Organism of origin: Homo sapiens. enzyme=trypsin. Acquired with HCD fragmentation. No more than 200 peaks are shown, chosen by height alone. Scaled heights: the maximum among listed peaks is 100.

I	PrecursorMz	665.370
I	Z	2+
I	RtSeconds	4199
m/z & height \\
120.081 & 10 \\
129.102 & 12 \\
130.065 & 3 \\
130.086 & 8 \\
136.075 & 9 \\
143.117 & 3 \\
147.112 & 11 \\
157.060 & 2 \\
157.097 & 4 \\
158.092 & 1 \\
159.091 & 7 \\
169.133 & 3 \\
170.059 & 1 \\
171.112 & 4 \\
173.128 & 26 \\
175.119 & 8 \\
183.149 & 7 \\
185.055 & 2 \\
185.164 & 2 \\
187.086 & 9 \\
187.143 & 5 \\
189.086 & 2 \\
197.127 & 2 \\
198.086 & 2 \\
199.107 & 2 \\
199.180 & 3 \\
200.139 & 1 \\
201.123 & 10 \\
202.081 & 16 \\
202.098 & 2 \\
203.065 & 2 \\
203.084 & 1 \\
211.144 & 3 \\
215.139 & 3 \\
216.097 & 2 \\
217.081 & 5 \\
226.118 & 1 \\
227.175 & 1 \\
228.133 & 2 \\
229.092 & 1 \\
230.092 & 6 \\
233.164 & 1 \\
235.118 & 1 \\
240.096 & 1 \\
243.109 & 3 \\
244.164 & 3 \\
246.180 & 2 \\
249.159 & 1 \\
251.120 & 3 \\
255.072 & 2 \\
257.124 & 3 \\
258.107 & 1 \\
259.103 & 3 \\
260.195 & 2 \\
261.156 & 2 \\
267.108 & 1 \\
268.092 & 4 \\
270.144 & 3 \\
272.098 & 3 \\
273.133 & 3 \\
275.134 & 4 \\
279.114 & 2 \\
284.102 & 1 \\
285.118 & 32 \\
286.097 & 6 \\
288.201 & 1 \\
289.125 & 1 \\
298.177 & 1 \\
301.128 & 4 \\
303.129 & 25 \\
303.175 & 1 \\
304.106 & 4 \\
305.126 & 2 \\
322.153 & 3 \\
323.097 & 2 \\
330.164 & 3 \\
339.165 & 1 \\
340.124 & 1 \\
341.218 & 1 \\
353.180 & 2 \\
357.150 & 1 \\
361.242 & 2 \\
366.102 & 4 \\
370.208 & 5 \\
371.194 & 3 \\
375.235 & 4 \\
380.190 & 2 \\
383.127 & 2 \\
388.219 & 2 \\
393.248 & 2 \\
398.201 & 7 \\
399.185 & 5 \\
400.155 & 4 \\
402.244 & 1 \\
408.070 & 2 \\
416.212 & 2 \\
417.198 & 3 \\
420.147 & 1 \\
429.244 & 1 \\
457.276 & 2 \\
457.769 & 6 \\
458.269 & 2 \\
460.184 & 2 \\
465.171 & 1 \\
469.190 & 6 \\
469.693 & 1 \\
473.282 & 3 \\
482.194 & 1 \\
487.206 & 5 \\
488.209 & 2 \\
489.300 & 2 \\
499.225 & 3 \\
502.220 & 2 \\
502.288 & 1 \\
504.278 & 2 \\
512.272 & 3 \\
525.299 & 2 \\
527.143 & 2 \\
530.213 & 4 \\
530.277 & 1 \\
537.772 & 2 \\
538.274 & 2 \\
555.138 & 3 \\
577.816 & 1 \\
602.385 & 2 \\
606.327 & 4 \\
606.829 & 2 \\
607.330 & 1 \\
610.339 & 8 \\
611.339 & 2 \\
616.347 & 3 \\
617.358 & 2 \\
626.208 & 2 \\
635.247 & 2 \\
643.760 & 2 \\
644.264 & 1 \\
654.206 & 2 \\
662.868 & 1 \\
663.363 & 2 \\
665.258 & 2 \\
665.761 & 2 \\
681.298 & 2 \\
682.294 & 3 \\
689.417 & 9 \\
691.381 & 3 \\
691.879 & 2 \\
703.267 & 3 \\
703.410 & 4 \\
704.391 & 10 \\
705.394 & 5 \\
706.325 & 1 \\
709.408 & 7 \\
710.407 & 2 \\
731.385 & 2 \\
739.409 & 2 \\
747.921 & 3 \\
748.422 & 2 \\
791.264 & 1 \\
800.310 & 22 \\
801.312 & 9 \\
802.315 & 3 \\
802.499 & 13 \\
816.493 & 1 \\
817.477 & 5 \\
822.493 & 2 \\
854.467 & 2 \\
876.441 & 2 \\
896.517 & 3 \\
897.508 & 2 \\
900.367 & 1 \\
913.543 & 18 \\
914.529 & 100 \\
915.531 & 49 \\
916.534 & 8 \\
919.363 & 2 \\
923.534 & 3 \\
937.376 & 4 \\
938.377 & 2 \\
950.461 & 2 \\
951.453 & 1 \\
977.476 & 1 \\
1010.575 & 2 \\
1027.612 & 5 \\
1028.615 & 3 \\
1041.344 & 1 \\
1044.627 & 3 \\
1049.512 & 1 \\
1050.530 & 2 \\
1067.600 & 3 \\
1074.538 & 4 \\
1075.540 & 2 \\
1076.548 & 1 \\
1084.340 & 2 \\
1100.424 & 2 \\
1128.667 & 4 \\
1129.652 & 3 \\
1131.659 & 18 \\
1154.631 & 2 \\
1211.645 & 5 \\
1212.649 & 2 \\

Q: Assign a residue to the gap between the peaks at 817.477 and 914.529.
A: They sit 97.052 apart, and that matches proline (P) (residue mass 97.053).

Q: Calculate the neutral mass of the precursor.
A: Subtract 1.00728 from the m/z and multiply the result by 2: 1328.725 Da.

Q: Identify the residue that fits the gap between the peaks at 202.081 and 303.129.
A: A residue mass of 101.048, that of threonine (T), matches the observed gap of 101.048.

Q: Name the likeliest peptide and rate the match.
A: SNTLPISLQ(+0.98)SIR
Match confidence: 0.99

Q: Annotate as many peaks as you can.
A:
175.119  y1
288.201  y2
375.235  y3
504.278  y4
704.391  y6
817.477  y7
914.529  y8
457.769  y8^2
1027.612  y9
1128.667  y10
202.081  b2
303.129  b3
416.212  b4
158.092  y1-17
896.517  y8-18
897.508  y8-17
185.055  b2-17
285.118  b3-18
398.201  b4-18
399.185  b4-17
275.134  a3
388.219  a4
298.177  int(PIS)
330.164  int(SLQ(+0.98))
417.198  int(SLQ(+0.98)S)
203.084  b2 M+1
458.269  y8^2 M+1
705.394  y6 M+1
915.531  y8 M+1
916.534  y8 M+2
1028.615  y9 M+1

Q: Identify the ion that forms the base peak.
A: For m/z 914.529, the assignment is y8: the last 8 residues (PISLQSIR), charge 1+.